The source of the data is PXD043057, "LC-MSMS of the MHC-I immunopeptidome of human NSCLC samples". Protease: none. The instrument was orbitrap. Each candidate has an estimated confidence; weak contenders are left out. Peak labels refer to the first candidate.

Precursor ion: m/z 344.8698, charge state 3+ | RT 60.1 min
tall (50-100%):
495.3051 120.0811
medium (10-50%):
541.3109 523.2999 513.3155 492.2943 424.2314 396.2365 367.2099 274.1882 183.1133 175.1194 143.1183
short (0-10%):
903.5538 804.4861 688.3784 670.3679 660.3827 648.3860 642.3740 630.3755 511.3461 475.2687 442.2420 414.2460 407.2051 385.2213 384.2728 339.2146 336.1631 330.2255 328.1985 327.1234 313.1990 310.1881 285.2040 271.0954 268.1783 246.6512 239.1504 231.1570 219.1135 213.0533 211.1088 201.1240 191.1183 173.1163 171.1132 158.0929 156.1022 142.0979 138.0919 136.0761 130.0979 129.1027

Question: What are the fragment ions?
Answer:
  120.08 imm F
  143.12 internal AV-28
  158.09 y1-17
  171.11 internal AV
  173.12 y3^2
  175.12 y1
  191.12 internal FA-28
  201.12 a2
  211.11 b2-18
  219.11 internal FA
  246.65 y4^2
  274.19 y2
  313.20 internal VRG
  328.20 y3-17
  367.21 b3-18
  385.22 b3
  414.25 a4
  424.23 b4-18
  442.24 b4
  475.27 y4-17
  492.29 y4
  513.32 a5
  523.30 b5-18
  541.31 b5
  648.39 y6
  660.38 a6
  670.37 b6-18
  688.38 b6
  804.49 y7
  903.55 y8

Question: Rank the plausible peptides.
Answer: EVRGVFAVR (secure, 99%)

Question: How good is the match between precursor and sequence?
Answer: From the calculated m/z, 344.8698, an error of 0.0 ppm follows.

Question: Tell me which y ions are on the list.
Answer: y1, y2, y3, y4, y6, y7 and y8.

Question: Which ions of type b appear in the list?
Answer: b3, b4, b5 and b6.